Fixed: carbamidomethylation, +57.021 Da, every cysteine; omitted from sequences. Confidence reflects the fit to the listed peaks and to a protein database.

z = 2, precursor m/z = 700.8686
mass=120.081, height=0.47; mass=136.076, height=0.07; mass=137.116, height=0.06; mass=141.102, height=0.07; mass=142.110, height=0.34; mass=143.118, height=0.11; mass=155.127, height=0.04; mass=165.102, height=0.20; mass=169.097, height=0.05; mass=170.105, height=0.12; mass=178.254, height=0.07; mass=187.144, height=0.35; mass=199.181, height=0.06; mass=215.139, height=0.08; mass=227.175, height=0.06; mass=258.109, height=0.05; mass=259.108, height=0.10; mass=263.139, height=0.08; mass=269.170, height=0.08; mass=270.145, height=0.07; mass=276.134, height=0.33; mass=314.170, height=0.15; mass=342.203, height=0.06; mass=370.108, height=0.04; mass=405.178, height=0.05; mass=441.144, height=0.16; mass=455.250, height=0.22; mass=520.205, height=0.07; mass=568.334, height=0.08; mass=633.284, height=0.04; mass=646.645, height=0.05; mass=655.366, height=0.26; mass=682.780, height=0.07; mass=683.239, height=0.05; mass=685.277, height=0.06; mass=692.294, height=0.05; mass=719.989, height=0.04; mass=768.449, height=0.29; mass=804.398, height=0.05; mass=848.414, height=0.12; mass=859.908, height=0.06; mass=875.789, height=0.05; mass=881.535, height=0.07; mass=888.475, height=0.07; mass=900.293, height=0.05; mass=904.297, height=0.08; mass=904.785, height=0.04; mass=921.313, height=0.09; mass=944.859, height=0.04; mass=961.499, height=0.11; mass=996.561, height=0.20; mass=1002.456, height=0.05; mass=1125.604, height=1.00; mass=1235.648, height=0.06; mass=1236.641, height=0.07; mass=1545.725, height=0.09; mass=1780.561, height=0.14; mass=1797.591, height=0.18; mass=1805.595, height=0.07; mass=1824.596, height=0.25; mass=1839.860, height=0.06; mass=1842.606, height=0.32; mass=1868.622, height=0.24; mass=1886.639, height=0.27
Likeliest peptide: FQEDIISIWNK[Label:13C(6)15N(2)] (0.99)
PTMs: a heavy SILAC label on K11
Theoretical neutral mass: 1399.7227 Da
Precursor mass error: -0.0 ppm
Matched intensity: 44%
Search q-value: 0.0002
Protein: Eukaryotic translation initiation factor 4E type 2 (EIF4E2, O60573)
Protein positions: 175-185
Taxon: Homo sapiens
Assignments: 155.127: y1; 269.170: y2; 455.250: y3; 568.334: y4; 655.366: y5; 768.449: y6; 881.535: y7; 996.561: y8; 1125.604: y9; 276.134: b2; 405.178: b3; 520.205: b4; 633.284: b5; 137.116: y1-H2O; 1235.648: y10-H2O; 1236.641: y10-NH3; 259.108: b2-NH3; 199.181: internal-II-CO; 227.175: internal-II; 258.109: internal-QE; 342.203: internal-DII; 120.081: imm. F

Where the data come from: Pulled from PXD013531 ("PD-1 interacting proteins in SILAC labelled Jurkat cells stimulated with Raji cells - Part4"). Sampled organism(s): Homo sapiens. Sample details: strain: Jurkat T cells with heavy-labelled Raji B cells; material: PD-1-OST affinity-purified complexes from cell lysate; extract: Strep-Tactin affinity purification. Proteins were cut into peptides with trypsin. Instrument = Orbitrap Fusion Lumos. Processing: isotope clusters collapsed and converted to charge 1; other peaks left as measured.